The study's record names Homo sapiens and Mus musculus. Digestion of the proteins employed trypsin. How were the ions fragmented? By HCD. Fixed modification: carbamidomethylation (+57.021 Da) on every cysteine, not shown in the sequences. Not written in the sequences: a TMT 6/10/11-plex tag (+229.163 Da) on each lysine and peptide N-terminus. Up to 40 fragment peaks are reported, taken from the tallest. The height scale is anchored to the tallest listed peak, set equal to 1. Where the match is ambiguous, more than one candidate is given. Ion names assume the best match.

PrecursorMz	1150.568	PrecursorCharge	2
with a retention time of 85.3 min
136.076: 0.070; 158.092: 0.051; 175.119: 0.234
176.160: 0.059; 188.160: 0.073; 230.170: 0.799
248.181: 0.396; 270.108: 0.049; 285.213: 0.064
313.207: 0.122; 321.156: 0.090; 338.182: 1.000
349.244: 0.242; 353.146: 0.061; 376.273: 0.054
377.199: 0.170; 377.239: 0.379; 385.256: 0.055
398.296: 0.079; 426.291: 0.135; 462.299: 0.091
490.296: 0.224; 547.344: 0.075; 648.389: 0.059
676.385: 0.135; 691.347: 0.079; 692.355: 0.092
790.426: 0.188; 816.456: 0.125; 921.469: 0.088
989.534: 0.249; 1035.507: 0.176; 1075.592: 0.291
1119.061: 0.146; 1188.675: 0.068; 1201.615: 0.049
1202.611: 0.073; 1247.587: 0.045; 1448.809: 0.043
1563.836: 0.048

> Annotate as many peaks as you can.
338.182	y2
230.170	whole tag
377.239	b1
989.534	y9-CH4SO
349.244	a1
175.119	y1
790.426	b5
1035.507	b7
676.385	b4
321.156	y2-NH3
921.469	b6
547.344	b3
1202.611	y11-CH4SO+i
136.076	Imm-Y
648.389	a4
158.092	y1-NH3
1201.615	y11-CH4SO
270.108	internal PDG
1247.587	b9

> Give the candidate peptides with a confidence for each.
  FIGENMNPDGM[Oxidation]VALLDYR (0.99)

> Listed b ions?
b1, b3, b4, b5, b6, b7 and b9.

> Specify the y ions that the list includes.
y1 and y2.

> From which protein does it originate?
Translationally-controlled tumor protein (TPT1, P13693, Homo sapiens), residues 135 to 152 (shared; other genes: 1).